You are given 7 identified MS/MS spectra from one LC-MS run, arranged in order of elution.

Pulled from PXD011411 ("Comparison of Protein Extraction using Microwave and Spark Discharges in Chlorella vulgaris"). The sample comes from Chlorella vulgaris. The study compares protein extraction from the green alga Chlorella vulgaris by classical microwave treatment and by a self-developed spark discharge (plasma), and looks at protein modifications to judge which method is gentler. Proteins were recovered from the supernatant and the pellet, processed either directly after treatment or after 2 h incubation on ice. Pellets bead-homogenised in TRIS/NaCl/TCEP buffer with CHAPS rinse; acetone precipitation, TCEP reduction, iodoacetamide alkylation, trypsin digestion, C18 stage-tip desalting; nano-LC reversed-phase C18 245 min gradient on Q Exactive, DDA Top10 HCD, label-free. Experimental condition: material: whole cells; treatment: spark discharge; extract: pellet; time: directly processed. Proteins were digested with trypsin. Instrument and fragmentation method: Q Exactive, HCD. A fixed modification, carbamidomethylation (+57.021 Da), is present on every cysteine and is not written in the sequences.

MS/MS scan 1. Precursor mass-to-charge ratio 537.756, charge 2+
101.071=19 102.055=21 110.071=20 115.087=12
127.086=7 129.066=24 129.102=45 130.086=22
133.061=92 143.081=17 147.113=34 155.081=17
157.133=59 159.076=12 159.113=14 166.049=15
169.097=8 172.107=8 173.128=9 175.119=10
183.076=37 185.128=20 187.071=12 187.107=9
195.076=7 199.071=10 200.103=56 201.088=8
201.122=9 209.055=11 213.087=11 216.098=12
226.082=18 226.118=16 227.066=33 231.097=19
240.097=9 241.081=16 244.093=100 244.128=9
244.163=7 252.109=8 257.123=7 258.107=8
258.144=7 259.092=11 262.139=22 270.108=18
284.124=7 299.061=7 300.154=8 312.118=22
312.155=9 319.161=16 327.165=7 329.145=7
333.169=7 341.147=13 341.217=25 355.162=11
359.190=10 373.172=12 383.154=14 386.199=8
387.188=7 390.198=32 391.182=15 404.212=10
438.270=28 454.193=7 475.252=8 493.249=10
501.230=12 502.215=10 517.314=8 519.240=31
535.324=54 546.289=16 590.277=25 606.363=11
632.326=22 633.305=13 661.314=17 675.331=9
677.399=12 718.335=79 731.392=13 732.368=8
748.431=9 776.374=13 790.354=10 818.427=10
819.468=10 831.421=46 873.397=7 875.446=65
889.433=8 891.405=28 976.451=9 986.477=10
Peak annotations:
101.071,imm Q
102.055,imm E
129.102,y1-H2O
130.086,y1-NH3
147.113,y1
200.103,internal-GAA
216.098,a2
226.082,b2-H2O
227.066,b2-NH3
244.093,b2
244.128,y2-H2O
262.139,y2
329.145,internal-AQE
373.172,y3-H2O
391.182,y3
501.230,y4-H2O
502.215,y4-NH3
519.240,y4
590.277,y5
661.314,y6
718.335,y7
831.421,y8
Top candidate: DQLGAAQEDK, 0.99
Calculated monoisotopic mass: 1073.4989 Da
Cleavages seen: 8 of 9
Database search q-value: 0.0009
Organism: Chlorella vulgaris

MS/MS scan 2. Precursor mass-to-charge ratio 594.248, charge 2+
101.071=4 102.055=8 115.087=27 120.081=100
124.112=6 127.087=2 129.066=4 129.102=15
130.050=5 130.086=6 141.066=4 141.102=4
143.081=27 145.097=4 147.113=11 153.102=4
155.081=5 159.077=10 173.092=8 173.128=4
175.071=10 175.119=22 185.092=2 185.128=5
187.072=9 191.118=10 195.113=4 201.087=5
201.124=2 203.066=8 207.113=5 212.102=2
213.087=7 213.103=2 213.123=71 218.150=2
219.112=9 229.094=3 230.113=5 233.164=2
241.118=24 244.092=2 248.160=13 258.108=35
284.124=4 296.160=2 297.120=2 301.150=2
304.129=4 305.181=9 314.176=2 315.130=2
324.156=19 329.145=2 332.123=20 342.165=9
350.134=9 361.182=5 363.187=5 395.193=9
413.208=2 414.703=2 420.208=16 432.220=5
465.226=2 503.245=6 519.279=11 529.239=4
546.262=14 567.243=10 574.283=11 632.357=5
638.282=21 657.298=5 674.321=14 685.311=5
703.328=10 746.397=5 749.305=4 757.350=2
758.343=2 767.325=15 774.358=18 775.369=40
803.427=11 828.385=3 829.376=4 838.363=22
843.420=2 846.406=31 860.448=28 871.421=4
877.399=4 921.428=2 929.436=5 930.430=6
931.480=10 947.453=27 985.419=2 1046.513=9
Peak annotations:
102.055,imm E
120.081,imm F
129.102,y1-H2O
130.086,y1-NH3
147.113,y1
175.071,a2
203.066,b2
248.160,y2
284.124,y5++
332.123,b3-H2O
350.134,b3
363.187,y3
503.245,y5-CH4SO
567.243,y5
574.283,y6-CH4SO
638.282,y6
703.328,y7-CH4SO
749.305,y7-H2O
767.325,y7
774.358,y8-CH4SO
838.363,y8
921.428,y9-CH4SO
985.419,y9
Top candidate: DSFAEAGM(ox)DTK, 0.98
Calculated monoisotopic mass: 1186.4812 Da
Cleavages seen: 8 of 10
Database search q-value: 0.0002
Organism: Chlorella vulgaris
Likely also present: AADAGGNLVDSAK [z=2] - b2 143.081, y2 218.150, b3 258.108, y3 305.181, b4 329.145, y4 420.208, y5 519.279, y6 632.357, y8 803.427, y9 860.448, y10 931.480, y11 1046.513

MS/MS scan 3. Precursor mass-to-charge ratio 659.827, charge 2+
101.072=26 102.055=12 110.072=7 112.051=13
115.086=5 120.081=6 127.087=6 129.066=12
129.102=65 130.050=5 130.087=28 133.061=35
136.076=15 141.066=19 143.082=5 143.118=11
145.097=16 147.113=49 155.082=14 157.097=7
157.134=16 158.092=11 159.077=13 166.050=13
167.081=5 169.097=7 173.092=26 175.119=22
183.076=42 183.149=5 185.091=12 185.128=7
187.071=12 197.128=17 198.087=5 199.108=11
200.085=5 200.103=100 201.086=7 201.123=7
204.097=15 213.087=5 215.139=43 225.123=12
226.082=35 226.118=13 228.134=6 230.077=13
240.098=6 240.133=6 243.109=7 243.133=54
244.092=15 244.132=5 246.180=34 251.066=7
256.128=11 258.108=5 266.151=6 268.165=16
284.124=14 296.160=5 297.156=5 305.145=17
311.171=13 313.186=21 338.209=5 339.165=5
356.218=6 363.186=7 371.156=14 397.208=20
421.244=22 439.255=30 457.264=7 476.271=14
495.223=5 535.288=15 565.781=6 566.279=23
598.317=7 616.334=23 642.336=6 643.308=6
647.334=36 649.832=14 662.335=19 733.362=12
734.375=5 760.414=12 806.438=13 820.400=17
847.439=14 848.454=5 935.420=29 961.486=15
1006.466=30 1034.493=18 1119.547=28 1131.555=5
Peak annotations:
101.072,imm Q
102.055,imm E
129.102,y1-H2O
130.087,y1-NH3
147.113,y1
183.076,b2-NH3
200.103,b2
240.098,internal-AGE-H2O
258.108,internal-AGE
296.160,b3-NH3
313.186,b3
363.186,y3
476.271,y4
495.223,y10-NH3++
662.335,y6
733.362,y7
820.400,y8
935.420,y9
1006.466,y10
1119.547,y11
Top candidate: AQLADSAGELSEK, 0.99
Calculated monoisotopic mass: 1317.6412 Da
Cleavages seen: 9 of 12
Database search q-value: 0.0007
Organism: Chlorella vulgaris

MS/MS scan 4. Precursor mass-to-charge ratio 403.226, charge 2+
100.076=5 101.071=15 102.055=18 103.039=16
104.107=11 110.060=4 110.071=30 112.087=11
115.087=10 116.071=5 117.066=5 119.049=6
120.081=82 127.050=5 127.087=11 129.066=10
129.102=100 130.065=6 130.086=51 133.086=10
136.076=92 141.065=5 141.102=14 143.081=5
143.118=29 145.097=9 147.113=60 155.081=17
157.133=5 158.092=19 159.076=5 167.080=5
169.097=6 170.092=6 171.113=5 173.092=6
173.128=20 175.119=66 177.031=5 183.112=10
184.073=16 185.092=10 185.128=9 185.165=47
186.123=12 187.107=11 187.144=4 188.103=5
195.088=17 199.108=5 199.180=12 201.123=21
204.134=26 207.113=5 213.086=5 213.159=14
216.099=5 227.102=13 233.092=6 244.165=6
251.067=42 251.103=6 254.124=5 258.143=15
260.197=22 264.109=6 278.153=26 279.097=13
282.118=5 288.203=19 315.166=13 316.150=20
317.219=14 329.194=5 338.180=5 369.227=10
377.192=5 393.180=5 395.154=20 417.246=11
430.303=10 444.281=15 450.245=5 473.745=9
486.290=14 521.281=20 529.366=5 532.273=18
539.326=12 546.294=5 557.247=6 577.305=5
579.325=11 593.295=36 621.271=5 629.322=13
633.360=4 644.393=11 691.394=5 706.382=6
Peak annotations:
129.102,y1-H2O
130.086,y1-NH3
147.113,y1
185.165,a2
213.159,b2
278.153,y2
393.180,y3
593.295,y5
706.382,y6
Top candidate: VLSIDMK, 0.90
Calculated monoisotopic mass: 804.4415 Da
Cleavages seen: 5 of 6
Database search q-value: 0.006
Organism: Chlorella vulgaris

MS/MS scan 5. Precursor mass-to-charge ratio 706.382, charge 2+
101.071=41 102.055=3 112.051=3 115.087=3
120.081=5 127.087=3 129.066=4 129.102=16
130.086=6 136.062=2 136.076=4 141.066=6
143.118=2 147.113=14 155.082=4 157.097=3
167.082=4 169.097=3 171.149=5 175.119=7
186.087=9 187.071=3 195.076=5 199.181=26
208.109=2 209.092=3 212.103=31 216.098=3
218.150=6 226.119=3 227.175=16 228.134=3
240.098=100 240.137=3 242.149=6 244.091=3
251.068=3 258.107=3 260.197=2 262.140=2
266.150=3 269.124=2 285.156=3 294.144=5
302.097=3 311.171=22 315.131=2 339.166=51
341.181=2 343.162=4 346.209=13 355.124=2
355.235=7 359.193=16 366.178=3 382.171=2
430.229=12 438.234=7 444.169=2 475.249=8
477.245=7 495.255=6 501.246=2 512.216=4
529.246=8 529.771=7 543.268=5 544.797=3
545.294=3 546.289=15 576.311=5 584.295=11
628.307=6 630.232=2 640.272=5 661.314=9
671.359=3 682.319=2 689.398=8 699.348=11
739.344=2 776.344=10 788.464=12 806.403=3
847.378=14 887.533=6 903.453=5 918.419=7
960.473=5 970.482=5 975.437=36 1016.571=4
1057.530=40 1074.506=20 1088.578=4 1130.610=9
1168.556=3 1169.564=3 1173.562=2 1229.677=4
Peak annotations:
101.071,imm Q
129.102,y1-H2O
130.086,y1-NH3
136.076,imm Y
147.113,y1
199.181,a2
227.175,b2
262.140,y2
269.124,internal-GPN
341.181,y3-H2O
355.235,b3
359.193,y3
366.178,internal-PGPN
430.229,y4
584.295,y11-H2O++
628.307,internal-PGPNYV
806.403,y7
903.453,y8
960.473,y9
1057.530,y10
1168.556,y11-NH3
1169.564,y11-NH3 iso1
Top candidate: LLQPGPNYVAPDK, 0.99
Calculated monoisotopic mass: 1410.7507 Da
Cleavages seen: 9 of 12
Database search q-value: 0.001
Organism: Chlorella vulgaris

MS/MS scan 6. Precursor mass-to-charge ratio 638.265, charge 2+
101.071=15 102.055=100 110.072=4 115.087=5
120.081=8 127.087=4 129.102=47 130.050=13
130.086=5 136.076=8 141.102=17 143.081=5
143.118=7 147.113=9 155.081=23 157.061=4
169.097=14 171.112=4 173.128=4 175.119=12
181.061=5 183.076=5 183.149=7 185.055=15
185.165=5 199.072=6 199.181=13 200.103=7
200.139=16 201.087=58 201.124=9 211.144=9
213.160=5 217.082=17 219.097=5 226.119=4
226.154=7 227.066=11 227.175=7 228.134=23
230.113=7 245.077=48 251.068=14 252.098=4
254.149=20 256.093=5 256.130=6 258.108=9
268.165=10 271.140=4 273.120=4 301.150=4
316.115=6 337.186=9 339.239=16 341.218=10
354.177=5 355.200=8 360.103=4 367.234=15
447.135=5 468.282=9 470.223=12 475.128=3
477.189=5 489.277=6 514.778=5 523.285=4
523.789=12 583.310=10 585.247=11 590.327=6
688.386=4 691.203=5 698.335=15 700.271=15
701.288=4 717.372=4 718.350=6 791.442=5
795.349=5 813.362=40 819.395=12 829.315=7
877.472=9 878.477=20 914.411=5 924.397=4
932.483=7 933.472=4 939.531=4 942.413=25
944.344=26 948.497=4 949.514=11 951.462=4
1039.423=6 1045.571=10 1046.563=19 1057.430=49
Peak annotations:
102.055,imm E
183.149,a2
201.087,y2-H2O
211.144,b2
219.097,y2
254.149,internal-PGV
268.165,b3
316.115,y3-H2O
339.239,a4
355.200,internal-PGVT
360.103,internal-DDE
367.234,b4
447.135,internal-TDDD
468.282,b5
470.223,internal-PGVTD
475.128,internal-DDDE
583.310,b6
585.247,internal-PGVTDD
698.335,b7
795.349,b8-H2O
813.362,b8
914.411,a9
924.397,b9-H2O
942.413,b9
1039.423,b10-H2O
1057.430,b10
Top candidate: IPGVTDDDEDEA, 0.98
Calculated monoisotopic mass: 1274.5150 Da
Cleavages seen: 9 of 11
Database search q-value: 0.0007
Organism: Chlorella vulgaris

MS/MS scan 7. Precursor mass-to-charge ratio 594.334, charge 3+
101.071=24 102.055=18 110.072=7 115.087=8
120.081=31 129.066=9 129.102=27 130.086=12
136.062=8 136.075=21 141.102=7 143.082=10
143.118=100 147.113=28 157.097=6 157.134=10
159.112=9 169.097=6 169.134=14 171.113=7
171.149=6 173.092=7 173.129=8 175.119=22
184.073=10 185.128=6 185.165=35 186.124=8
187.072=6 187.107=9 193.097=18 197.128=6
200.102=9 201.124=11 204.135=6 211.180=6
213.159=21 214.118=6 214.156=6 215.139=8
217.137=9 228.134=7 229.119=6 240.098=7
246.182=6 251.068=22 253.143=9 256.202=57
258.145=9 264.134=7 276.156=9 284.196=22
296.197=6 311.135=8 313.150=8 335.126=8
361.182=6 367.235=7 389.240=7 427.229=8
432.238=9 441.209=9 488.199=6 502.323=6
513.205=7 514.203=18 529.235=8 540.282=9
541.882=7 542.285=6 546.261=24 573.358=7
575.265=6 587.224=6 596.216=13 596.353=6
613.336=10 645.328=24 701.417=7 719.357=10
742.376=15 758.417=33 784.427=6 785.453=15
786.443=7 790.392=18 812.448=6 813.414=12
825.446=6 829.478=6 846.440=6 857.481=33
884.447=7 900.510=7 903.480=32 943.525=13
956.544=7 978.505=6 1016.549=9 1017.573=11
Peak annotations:
101.071,imm Q
102.055,imm E
175.119,y1
185.165,a2
213.159,b2
296.197,b3-H2O
361.182,y3
367.235,b4-H2O
529.235,y5-NH3
546.261,y5
645.328,y6
758.417,y7
825.446,b8
857.481,y8
956.544,y9
Top candidate: VLTAPSQQVVLVNAGER, 0.99
Calculated monoisotopic mass: 1779.9843 Da
Cleavages seen: 8 of 16
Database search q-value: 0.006
Organism: Chlorella vulgaris